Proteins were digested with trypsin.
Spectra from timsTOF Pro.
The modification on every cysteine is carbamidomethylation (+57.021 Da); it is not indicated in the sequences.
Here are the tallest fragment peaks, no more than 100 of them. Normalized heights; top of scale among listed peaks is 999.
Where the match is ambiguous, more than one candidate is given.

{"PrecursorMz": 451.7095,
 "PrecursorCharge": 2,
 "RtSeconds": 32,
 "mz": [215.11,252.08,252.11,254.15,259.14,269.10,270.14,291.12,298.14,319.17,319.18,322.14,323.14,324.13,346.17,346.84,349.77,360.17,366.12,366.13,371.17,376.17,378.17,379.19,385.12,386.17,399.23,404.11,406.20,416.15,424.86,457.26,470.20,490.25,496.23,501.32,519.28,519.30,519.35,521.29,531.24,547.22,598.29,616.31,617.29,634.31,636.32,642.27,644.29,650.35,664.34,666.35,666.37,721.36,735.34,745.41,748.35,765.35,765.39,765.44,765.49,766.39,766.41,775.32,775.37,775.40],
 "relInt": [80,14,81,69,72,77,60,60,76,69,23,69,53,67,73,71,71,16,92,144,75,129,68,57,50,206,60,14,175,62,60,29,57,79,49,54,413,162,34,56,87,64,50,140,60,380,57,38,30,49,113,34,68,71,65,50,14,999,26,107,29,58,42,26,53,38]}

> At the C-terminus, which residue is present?
Arginine (R).

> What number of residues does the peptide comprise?
8 residues long.

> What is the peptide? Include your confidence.
1) HMDLSSGR (confident)

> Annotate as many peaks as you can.
y3 (319.17), y4 (406.20), y5 (519.28), y6 (634.31), y7 (765.35), b2 (269.10), y2-NH3 (215.11), y6-H2O (616.31), y6-NH3 (617.29), b3-H2O (366.12)

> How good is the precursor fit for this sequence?
m/z calculated: 451.7111. Resulting error: -3.5 ppm.

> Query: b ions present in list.
b2.

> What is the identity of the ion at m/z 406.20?
m/z 406.20: y4, the last 4 residues (SSGR), charge 1+.

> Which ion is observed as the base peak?
m/z 765.35 is assigned as y7, that is, the last 7 residues (MDLSSGR), charge 1+.